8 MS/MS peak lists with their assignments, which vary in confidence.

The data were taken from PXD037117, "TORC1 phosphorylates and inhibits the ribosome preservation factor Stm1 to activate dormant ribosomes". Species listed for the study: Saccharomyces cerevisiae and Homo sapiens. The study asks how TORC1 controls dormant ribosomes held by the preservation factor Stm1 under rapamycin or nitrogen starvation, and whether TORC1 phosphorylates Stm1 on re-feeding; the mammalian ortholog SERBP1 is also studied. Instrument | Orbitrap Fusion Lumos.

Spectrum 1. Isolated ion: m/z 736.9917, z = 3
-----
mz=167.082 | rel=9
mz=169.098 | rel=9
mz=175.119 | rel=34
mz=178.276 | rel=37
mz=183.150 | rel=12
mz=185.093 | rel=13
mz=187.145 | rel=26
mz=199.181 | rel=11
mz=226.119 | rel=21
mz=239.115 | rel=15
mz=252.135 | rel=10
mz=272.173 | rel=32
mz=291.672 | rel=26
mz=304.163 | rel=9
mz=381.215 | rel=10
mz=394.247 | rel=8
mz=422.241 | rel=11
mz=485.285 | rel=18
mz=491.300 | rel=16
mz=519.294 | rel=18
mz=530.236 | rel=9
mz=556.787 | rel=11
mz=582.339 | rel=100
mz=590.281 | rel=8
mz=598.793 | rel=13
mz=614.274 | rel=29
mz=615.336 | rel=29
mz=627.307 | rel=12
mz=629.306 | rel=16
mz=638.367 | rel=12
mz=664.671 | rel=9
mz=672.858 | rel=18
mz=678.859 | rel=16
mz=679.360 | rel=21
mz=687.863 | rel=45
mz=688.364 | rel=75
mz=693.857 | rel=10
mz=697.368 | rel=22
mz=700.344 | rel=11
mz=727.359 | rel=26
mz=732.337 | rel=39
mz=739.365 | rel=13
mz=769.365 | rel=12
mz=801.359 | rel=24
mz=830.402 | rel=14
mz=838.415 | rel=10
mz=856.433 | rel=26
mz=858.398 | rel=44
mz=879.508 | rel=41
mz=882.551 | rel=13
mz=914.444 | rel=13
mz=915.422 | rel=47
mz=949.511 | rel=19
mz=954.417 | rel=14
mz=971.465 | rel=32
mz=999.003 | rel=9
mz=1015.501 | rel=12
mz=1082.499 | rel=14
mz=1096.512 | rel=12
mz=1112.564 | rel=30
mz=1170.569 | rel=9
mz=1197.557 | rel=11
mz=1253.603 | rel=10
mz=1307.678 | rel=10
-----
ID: none found

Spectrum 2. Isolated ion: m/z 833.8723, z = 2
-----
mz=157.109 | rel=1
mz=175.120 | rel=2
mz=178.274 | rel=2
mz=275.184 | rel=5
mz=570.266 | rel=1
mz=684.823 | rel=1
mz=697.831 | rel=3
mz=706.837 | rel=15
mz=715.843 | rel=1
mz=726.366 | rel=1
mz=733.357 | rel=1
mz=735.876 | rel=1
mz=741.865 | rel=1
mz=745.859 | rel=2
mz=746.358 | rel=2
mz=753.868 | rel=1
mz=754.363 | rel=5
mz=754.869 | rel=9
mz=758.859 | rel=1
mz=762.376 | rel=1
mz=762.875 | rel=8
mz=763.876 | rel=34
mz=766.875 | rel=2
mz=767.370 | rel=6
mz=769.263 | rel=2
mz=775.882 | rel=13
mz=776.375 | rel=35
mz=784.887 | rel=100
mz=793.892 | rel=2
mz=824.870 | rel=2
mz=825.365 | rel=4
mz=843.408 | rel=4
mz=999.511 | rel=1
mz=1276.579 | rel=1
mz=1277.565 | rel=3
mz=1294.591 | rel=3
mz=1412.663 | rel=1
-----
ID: not identified

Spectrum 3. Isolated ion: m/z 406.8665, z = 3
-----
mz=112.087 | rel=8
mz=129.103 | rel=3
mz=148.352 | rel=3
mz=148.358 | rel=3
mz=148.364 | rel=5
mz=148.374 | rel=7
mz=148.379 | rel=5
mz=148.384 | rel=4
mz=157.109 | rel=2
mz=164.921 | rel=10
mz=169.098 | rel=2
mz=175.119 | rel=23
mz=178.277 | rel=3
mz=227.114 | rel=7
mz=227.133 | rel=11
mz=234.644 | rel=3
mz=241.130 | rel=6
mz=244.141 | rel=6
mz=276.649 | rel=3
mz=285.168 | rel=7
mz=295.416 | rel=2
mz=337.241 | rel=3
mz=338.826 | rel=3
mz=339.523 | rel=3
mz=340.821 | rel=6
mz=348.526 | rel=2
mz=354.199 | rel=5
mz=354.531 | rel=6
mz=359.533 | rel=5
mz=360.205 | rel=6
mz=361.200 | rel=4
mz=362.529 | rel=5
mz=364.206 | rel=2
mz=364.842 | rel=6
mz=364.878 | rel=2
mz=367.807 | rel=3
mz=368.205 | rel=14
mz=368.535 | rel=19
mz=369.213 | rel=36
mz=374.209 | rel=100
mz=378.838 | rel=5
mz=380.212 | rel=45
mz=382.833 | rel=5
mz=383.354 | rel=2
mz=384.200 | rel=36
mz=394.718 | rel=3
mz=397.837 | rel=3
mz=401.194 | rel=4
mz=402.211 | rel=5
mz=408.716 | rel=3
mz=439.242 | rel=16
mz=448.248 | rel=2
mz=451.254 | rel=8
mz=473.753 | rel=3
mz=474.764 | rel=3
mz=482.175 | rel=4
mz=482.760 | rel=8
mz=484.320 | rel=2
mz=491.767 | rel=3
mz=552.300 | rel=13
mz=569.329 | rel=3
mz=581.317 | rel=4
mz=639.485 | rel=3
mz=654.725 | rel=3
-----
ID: SRAS[Phospho]PATHRR (near certain, 99%)
Fragment ions: Imm-R-NH3 at 112.087, y(1)-H2O at 157.109, PA internal at 169.098, y(1) at 175.119, b(2)-NH3 at 227.114, y(3)^2+ at 234.644, b(5)-H3PO4^2+ at 241.130, b(2) at 244.141, b(6)-H3PO4^2+ at 276.649, y(4)^2+ at 285.168, y(6)-H2O^2+ at 360.205, y(6)^2+ at 369.213, precursor-H3PO4^3+ at 374.209, b(4)-H3PO4 at 384.200, precursor-NH3^3+ at 401.194, y(8)-H3PO4^2+ at 439.242, y(3)-NH3 at 451.254, b(9)-H3PO4^2+ at 473.753, b(4) at 482.175, y(4) at 569.329

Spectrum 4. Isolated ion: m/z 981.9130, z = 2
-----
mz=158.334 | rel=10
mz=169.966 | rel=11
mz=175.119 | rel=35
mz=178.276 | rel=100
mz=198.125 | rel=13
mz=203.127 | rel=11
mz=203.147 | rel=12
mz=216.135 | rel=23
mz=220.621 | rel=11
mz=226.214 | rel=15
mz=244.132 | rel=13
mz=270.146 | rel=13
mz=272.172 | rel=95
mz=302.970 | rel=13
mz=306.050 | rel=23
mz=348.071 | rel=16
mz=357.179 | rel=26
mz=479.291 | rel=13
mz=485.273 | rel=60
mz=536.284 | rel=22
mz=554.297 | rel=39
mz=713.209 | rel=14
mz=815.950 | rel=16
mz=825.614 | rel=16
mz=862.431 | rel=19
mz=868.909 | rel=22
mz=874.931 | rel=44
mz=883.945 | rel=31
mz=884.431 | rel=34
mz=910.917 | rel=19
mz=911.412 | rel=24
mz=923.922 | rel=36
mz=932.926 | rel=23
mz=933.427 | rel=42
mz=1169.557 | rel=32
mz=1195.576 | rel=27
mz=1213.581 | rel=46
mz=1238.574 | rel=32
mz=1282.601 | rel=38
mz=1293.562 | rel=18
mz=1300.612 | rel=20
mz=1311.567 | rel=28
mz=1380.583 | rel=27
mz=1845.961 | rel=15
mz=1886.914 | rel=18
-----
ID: unidentified

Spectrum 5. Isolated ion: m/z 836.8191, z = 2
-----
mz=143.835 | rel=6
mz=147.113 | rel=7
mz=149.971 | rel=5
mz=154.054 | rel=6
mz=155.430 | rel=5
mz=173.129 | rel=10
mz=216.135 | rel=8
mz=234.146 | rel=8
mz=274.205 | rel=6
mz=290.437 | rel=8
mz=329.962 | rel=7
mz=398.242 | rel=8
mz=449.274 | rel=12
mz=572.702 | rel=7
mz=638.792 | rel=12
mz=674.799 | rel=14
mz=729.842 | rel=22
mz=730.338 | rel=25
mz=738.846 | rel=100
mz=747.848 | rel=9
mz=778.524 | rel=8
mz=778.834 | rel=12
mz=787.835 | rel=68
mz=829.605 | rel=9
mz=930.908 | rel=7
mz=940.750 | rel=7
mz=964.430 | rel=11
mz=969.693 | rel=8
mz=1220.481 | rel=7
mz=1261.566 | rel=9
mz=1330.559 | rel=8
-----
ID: not identified

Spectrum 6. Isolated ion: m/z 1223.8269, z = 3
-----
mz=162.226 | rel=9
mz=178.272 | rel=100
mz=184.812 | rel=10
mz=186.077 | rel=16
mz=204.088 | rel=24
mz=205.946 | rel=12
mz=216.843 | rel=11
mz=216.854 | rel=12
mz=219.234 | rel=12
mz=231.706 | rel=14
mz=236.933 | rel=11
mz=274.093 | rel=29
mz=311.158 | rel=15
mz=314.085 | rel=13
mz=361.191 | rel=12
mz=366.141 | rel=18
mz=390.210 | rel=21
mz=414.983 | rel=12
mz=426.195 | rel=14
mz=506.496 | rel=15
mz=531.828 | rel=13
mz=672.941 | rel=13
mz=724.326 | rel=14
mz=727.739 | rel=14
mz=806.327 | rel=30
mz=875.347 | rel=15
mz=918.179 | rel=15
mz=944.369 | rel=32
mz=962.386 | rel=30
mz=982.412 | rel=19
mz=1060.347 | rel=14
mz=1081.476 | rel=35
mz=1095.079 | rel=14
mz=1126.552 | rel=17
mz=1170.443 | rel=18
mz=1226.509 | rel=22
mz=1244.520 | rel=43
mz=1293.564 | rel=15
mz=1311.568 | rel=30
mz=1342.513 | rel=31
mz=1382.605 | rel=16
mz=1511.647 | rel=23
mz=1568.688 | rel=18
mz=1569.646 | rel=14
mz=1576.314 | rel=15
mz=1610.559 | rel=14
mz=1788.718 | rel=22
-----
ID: none found

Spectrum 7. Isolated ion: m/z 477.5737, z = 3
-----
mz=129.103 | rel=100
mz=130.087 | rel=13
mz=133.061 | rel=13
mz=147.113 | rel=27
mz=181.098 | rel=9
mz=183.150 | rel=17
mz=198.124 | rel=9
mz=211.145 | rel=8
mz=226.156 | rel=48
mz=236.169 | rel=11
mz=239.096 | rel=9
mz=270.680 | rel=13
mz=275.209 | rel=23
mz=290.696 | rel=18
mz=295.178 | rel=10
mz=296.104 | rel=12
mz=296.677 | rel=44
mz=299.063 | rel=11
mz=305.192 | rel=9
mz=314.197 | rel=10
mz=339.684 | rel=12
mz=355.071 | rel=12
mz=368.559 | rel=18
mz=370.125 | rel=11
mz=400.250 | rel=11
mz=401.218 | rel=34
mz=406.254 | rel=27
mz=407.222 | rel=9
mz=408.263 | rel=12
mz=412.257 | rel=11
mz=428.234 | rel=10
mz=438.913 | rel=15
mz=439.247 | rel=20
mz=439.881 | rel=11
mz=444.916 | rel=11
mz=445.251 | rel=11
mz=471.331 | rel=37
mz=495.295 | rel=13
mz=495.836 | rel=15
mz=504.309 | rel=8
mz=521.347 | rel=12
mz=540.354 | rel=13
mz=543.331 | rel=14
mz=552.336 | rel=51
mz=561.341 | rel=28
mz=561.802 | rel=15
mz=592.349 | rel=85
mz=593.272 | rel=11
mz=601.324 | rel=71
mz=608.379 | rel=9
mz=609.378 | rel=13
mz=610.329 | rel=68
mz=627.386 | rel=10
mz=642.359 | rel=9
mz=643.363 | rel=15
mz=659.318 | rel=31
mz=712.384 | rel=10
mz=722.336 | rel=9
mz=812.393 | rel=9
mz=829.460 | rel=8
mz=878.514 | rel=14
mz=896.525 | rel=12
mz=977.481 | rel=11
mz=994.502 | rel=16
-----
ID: LPKS[Phospho]LSSS[Phospho]PVKK (very likely, 85%); else LPKSLS[Phospho]SS[Phospho]PVKK (long shot, 15%)
Fragment ions, assuming the first: y(1)-H2O at 129.103, y(1)-NH3 at 130.087, y(1) at 147.113, a(2) at 183.150, b(2) at 211.145, y(4)^2+ at 236.169, y(5)-H3PO4^2+ at 270.680, y(2) at 275.209, y(6)-H3PO4^2+ at 314.197, b(4)-H3PO4 at 408.263, y(11)^3+ at 439.881, precursor-H3PO4^3+ at 444.916, precursor-H3PO4^3+ isotope at 445.251, y(4) at 471.331, b(5)-H3PO4 at 521.347, y(5)-H3PO4 at 540.354, y(10)-H3PO4^2+ at 561.802, PKS[Phospho]LS internal at 593.272, b(6)-H3PO4 at 608.379, y(11)-H3PO4^2+ at 610.329, y(6)-H3PO4 at 627.386, y(11)^2+ at 659.318, y(7) at 812.393, y(9)-H3PO4 at 994.502

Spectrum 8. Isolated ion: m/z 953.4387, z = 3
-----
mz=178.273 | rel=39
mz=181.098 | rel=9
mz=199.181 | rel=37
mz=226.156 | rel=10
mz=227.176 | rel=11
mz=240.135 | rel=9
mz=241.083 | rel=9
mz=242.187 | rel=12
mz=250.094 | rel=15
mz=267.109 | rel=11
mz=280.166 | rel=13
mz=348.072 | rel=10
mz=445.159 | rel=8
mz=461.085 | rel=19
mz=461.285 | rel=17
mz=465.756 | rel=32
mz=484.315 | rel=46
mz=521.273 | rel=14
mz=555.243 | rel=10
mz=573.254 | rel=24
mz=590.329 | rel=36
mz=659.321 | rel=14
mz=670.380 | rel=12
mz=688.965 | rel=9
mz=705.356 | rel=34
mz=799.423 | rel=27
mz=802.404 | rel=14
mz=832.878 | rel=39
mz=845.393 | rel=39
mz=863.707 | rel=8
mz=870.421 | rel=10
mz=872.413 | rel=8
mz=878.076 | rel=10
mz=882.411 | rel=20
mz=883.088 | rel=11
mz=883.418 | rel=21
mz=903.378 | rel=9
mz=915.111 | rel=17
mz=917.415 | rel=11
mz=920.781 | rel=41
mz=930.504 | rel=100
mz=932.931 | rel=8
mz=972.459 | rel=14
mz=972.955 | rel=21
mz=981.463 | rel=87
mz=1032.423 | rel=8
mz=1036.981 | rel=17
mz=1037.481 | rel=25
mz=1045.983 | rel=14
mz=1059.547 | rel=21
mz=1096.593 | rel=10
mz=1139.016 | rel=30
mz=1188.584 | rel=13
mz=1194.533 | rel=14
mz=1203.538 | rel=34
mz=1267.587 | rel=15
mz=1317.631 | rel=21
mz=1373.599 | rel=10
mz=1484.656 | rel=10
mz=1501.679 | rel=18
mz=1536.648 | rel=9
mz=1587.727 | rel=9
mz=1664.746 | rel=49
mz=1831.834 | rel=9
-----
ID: LLKEGEEPTVYS[Phospho]DEEEPKDESARK (near certain, 99%)
Fragment ions: a(2) at 199.181, PK internal at 226.156, b(2) at 227.176, LK internal at 242.187, EGEE internal at 445.159, y(4) at 461.285, y(8)^2+ at 465.756, b(4) at 484.315, y(9)-H2O^2+ at 521.273, y(5) at 590.329, y(11)^2+ at 659.321, b(6) at 670.380, y(6) at 705.356, b(7) at 799.423, y(14)-H3PO4^2+ at 832.878, y(15)-H3PO4^2+ at 882.411, precursor-H3PO4^3+ at 920.781, y(8) at 930.504, y(16)-H3PO4^2+ at 932.931, y(17)-H3PO4^2+ at 981.463, y(18)-H3PO4^2+ at 1045.983, y(9) at 1059.547, b(10) at 1096.593, y(20)-H3PO4^2+ at 1139.016, y(10) at 1188.584, y(21)-H3PO4^2+ at 1203.538, y(22)-H3PO4^2+ at 1267.587, y(11) at 1317.631, y(13)-H3PO4 at 1501.679, y(14)-H3PO4 at 1664.746